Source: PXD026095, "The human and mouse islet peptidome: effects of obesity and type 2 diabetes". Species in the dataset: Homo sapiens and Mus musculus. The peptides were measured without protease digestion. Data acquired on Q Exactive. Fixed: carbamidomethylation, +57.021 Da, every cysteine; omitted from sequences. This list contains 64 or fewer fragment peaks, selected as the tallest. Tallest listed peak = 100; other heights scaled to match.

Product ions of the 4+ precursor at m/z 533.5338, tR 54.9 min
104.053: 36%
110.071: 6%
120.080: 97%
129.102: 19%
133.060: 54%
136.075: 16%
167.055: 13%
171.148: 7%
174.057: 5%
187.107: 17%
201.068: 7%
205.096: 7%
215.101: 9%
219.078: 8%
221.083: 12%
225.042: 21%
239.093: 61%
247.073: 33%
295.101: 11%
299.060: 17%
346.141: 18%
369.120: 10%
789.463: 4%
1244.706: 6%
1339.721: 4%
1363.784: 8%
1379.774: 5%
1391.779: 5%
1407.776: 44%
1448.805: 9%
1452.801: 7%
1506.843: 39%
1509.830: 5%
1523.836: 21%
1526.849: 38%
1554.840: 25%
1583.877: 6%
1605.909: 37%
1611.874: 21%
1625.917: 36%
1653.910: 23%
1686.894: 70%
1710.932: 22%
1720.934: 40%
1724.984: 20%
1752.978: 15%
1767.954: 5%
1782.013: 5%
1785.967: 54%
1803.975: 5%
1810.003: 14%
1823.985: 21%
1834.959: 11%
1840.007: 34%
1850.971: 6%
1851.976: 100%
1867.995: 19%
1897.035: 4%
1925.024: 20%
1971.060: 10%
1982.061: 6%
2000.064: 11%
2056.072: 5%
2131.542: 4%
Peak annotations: 133.060 y2 +GG | 1339.721 y12 | 1452.801 y13 +L | 1523.836 y14 +A | 1686.894 y15 +Y | 1785.967 y16 +V | 2000.064 y18 +DV | 247.073 b2 +MD | 346.141 b3 +V | 1851.976 b16 | 2056.072 b18 +FG | 1767.954 y16-H2O | 1867.995 y17-NH3 | 1834.959 b16-NH3 | 219.078 a2 | 1823.985 a16 | 187.107 int. DV-CO | 205.096 int. GF | 215.101 int. DV | 104.053 M immonium | 120.080 F immonium | 136.075 Y immonium
Top hit: MDVVYALKRQGRTLYGFGG
Confidence: very high
PTMs: none
Calculated monoisotopic mass: 2130.1044 Da
Error: +0.8 ppm
Explained intensity: 47%
Bond coverage: 10 of 18
Order not shown by the fragments: K8-G16